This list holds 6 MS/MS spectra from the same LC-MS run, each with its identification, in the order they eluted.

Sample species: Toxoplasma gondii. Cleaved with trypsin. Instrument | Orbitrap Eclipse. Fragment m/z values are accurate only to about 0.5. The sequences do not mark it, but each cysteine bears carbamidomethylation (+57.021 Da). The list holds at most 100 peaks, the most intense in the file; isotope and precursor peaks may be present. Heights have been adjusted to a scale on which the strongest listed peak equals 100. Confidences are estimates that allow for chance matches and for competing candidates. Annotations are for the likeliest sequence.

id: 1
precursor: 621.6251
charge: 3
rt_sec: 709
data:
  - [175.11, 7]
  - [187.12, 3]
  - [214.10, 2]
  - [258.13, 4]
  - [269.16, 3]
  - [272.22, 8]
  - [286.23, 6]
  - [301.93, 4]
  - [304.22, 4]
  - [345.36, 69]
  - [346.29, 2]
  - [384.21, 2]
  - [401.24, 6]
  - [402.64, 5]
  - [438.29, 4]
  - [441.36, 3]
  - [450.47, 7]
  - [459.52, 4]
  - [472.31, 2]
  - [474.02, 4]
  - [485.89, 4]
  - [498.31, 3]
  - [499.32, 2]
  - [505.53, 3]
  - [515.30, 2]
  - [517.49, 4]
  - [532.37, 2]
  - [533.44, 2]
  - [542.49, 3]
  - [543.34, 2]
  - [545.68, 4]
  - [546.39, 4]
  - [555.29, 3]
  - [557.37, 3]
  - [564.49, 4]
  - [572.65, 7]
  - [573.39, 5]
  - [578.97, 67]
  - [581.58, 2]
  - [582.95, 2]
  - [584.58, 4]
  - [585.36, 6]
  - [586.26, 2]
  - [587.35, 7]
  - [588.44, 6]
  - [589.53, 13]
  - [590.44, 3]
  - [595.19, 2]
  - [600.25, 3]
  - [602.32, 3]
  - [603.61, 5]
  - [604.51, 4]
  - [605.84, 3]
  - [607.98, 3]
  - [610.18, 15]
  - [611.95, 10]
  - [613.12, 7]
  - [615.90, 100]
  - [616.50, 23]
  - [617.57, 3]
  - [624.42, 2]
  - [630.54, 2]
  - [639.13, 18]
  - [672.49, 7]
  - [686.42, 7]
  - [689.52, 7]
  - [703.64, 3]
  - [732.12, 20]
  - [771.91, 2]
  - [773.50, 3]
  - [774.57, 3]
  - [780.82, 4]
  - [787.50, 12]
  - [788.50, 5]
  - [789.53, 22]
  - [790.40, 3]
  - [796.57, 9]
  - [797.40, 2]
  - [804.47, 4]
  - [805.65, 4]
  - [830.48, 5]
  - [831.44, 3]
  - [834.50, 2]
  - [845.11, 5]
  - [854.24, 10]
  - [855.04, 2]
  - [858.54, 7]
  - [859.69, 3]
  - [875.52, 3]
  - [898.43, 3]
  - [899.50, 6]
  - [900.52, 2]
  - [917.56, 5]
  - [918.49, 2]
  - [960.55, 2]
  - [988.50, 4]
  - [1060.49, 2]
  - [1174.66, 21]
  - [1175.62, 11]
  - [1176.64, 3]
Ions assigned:
615.90  precursor-H2O+++
345.36  y10+++ or y6++
578.97  y17+++ or b12-H2O++
789.53  y16++
1174.66  b12
732.12  y15++
639.13  y13++
589.53  y12++
787.50  y7-NH3 or b16-H2O++
1175.62  b12 isotope
796.57  b16++
272.22  y2
686.42  b6
587.35  b5
689.52  y6
401.24  b3
899.50  b9-H2O
286.23  b2
585.36  y5-NH3
830.48  b8
917.56  b9
988.50  b10
804.47  y7
875.52  y8
773.50  b7
831.44  b8 isotope
586.26  y5-NH3 isotope
515.30  y4
900.52  b9-H2O isotope
918.49  b9 isotope
Best candidate: ERDGEVSGSAADSSSRPR
Conf.: 99%
Other contenders: none in contention
PTMs: none | Precursor mass error: +1.1 ppm | Precursor neutral mass: 1861.853 Da

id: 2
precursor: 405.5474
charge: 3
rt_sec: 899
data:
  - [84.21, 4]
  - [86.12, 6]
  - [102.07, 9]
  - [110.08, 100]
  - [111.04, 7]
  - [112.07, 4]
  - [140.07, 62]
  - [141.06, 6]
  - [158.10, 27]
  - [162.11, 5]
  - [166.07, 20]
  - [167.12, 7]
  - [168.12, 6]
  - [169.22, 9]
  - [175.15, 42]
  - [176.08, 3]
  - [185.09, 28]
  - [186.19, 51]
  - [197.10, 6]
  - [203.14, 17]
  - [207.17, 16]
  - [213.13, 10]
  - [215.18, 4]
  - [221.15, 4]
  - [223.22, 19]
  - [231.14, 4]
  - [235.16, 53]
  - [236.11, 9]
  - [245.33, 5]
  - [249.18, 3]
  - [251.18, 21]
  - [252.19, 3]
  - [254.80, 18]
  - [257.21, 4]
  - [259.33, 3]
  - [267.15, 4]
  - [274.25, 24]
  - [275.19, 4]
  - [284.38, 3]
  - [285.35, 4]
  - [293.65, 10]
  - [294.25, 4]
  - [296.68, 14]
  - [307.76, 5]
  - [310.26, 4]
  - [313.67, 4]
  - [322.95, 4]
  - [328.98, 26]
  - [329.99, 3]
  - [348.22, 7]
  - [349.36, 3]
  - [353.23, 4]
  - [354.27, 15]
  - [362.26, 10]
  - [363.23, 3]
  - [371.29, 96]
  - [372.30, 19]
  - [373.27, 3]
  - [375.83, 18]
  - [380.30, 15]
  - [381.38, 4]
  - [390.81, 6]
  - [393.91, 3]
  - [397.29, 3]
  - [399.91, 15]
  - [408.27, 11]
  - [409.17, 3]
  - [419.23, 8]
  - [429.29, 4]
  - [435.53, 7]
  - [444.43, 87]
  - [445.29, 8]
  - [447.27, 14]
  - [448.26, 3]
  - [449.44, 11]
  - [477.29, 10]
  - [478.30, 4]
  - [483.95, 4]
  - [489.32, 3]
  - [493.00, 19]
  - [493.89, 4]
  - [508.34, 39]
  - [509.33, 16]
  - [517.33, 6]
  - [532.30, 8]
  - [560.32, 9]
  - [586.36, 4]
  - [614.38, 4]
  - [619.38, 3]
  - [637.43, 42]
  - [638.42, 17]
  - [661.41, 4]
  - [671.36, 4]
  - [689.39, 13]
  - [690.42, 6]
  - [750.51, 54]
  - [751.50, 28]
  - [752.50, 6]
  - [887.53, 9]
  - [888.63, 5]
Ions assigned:
110.08  immonium H
371.29  y3
444.43  y7++
750.51  y6
186.19  y3++
175.15  y1
637.43  y5
508.34  y4
751.50  y6 isotope
158.10  y1-NH3
328.98  y8+++
274.25  y2
251.18  y6+++
493.00  y8++
372.30  y3 isotope
254.80  y4++
375.83  y6++
203.14  a2
638.42  y5 isotope
509.33  y4 isotope
399.91  precursor-H2O+++
354.27  b6++ or y3-NH3
447.27  b4-H2O
296.68  y7+++
689.39  b6-H2O
213.13  b2-H2O
887.53  y7
102.07  a1
560.32  b5-H2O
86.12  immonium L/I
690.42  b6-H2O isotope
888.63  y7 isotope
353.23  y3-H2O
231.14  b2
257.21  y2-NH3
448.26  b4-H2O isotope
Best candidate: ETPHLEHPVR
Conf.: 99%
Other contenders: none in contention
PTMs: none | Precursor mass error: +0.0 ppm | Precursor neutral mass: 1213.620 Da

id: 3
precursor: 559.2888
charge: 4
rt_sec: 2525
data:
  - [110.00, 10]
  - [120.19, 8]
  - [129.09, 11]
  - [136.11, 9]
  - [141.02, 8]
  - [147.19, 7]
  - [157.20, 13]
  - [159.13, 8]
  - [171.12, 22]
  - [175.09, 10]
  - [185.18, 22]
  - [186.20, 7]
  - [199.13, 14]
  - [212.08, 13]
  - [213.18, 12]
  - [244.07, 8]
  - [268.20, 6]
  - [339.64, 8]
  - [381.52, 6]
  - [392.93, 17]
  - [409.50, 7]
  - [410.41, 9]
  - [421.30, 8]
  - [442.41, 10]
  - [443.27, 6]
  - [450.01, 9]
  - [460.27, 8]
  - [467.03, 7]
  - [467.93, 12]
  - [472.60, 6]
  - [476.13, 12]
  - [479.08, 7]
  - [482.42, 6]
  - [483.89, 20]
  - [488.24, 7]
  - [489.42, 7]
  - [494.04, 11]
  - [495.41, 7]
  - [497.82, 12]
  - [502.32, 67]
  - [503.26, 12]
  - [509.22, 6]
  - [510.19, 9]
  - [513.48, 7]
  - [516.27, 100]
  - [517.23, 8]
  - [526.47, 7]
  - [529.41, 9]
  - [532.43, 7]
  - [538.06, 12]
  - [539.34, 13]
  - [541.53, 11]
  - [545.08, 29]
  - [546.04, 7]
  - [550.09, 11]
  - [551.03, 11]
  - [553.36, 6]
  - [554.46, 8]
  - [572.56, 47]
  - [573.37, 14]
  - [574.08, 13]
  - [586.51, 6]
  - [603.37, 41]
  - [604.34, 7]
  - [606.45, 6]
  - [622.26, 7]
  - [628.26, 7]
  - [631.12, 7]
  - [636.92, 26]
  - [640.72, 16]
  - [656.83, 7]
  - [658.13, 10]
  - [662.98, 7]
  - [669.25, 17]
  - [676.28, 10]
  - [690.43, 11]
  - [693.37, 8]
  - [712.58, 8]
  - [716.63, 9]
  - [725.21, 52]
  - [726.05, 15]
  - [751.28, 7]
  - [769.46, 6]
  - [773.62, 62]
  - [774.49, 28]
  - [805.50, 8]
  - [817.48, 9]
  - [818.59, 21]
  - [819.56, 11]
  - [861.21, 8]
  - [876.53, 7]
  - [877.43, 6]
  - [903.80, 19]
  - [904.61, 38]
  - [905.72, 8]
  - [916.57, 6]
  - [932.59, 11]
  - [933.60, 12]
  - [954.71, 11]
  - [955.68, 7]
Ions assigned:
516.27  y14+++
773.62  y14++
725.21  y13++
572.56  y10++
603.37  y17+++
636.92  y18+++
483.89  y13+++
392.93  y7++
669.25  y19+++
640.72  y11++
157.20  y1-H2O
212.08  b3-H2O
954.71  y18++
676.28  y12++
175.09  y1
110.00  immonium H
120.19  immonium F
141.02  b2-H2O
159.13  b2
Best candidate: ASAPTSSSPPAHPFDALRPATR
Conf.: 99%
Other contenders: none in contention
PTMs: none | Precursor mass error: +0.9 ppm | Precursor neutral mass: 2233.126 Da

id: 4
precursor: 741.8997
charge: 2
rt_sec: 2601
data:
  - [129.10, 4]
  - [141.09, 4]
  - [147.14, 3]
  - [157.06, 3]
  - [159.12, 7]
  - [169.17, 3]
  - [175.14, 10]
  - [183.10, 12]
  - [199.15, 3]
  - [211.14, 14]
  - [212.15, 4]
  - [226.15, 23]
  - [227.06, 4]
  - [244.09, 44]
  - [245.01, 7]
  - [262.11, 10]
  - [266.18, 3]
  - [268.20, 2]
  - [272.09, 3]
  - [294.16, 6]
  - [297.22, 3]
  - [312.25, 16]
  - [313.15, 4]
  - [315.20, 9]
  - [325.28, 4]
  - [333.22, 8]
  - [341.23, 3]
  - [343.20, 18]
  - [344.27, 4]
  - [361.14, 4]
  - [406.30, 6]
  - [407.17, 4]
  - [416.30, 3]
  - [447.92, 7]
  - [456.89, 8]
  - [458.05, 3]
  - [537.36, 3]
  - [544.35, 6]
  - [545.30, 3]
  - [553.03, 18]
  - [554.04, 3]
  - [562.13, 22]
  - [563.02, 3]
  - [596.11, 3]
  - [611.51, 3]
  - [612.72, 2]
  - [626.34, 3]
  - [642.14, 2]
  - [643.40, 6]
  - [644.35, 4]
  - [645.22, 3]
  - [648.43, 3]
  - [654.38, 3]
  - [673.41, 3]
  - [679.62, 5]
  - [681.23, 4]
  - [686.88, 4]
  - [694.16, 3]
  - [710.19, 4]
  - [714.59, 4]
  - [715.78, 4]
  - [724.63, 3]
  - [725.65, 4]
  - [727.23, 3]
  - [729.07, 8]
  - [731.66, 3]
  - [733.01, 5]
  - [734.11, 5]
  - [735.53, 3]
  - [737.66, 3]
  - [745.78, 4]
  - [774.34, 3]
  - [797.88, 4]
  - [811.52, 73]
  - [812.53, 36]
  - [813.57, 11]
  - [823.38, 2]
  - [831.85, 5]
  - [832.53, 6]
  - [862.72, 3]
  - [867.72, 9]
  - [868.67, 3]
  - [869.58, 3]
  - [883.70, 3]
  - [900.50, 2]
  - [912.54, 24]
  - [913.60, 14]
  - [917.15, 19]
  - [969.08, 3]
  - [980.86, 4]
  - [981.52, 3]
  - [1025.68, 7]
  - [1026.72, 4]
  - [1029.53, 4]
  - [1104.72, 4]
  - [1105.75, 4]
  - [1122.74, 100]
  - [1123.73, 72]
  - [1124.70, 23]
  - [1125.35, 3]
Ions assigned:
1122.74  y12
811.52  y9
1123.73  y12 isotope
244.09  b3-H2O
812.53  y9 isotope
912.54  y10
562.13  y12++
553.03  y12-H2O++
343.20  b4-H2O
312.25  y3-NH3
913.60  y10 isotope
262.11  b3
175.14  b2 or y1
456.89  y10++
333.22  a4
1025.68  y11
544.35  y6
643.40  y7
1026.72  y11 isotope
1104.72  y12-H2O
361.14  b4
416.30  y4
654.38  b7-H2O
147.14  a2
545.30  y6 isotope
626.34  y7-NH3
Best candidate: SSSVPLTPAVGASGPR
Conf.: 98%
Other contenders: none in contention
PTMs: none | Precursor mass error: +0.7 ppm | Precursor neutral mass: 1481.785 Da

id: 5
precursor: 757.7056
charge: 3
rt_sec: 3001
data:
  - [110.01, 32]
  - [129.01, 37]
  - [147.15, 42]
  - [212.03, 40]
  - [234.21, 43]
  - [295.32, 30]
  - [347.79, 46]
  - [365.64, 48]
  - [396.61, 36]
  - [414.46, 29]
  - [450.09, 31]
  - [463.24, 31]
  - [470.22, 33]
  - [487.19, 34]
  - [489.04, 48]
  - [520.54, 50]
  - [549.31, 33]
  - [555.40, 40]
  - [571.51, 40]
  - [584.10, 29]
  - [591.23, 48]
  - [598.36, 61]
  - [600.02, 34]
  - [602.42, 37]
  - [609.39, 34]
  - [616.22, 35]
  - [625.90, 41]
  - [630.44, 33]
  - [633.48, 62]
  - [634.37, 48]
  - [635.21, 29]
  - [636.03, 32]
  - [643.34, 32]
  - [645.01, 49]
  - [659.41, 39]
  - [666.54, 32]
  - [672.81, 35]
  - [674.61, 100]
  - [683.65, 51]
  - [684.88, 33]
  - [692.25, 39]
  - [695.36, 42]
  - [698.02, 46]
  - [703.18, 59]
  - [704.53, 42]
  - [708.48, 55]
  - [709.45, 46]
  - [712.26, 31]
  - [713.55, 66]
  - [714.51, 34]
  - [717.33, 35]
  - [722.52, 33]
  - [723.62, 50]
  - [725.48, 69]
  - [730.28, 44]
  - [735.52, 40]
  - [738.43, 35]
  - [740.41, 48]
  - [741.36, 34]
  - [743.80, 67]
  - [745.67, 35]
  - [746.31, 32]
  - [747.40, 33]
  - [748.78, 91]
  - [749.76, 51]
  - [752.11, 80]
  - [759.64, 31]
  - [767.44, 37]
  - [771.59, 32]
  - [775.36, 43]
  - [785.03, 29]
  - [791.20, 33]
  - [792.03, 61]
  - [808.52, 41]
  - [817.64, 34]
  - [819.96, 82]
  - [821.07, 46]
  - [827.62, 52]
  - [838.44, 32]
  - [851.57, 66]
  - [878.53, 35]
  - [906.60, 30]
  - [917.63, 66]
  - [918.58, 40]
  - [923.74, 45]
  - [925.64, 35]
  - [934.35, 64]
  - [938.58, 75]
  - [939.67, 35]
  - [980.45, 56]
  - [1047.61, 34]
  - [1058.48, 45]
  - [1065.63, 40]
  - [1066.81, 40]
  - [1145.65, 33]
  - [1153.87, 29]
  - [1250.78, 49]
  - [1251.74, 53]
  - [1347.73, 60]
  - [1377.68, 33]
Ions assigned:
674.61  y12++
819.96  y15++
752.11  precursor-H2O+++
938.58  y8
851.57  y7
633.48  b7
1347.73  y12
1250.78  y11
704.53  y6
625.90  y11++
939.67  y8 isotope
771.59  y14++
1153.87  y10
414.46  b9++
Best candidate: IGSSNSSPPPPPSQSFLNQSSR
Conf.: 99%
Other contenders: none in contention
PTMs: none | Precursor mass error: +1.0 ppm | Precursor neutral mass: 2270.095 Da

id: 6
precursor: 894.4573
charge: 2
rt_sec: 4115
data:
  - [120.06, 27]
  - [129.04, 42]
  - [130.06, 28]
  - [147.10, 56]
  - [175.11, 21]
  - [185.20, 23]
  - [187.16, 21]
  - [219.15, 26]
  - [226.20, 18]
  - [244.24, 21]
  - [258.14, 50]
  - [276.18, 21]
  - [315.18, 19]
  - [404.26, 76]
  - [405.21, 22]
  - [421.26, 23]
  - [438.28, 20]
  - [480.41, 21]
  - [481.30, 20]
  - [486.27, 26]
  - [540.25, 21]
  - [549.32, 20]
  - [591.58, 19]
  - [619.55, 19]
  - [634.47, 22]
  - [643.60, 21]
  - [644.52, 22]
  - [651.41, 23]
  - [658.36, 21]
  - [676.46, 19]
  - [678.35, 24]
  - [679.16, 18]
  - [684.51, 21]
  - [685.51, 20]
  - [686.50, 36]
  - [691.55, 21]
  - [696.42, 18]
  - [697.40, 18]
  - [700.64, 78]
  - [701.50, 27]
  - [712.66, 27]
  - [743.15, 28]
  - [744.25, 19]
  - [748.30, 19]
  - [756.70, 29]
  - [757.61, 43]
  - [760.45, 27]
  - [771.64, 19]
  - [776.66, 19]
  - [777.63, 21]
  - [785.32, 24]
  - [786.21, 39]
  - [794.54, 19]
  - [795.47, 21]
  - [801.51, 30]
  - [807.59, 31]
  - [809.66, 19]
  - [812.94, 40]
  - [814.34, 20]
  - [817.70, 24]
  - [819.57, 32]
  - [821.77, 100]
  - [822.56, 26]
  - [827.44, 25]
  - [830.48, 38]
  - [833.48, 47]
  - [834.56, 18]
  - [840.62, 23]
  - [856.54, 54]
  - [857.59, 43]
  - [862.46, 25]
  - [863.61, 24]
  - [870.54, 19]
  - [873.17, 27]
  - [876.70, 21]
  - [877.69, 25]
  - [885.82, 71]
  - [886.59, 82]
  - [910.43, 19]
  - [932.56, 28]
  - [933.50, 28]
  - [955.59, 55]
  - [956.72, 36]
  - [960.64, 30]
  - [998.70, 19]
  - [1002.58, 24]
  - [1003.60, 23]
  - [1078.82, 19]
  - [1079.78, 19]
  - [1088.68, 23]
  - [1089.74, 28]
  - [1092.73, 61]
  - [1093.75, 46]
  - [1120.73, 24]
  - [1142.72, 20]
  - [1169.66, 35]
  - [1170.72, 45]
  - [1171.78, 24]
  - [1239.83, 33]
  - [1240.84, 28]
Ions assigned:
700.64  y6 or b12++
885.82  precursor-H2O++
1092.73  y9
147.10  y1
955.59  y8
856.54  y7
833.48  b7
1093.75  y9 isotope
956.72  y8 isotope
1239.83  y10
1240.84  y10 isotope
932.56  b8
219.15  b2
678.35  b6-H2O
421.26  b4
1088.68  b9
684.51  y11++
276.18  y2
549.32  b5
834.56  b7 isotope
696.42  b6
Best candidate: FASDQFHVRPTLLEQ
Conf.: 99%
Other contenders: none in contention
PTMs: none | Precursor mass error: -0.1 ppm | Precursor neutral mass: 1786.900 Da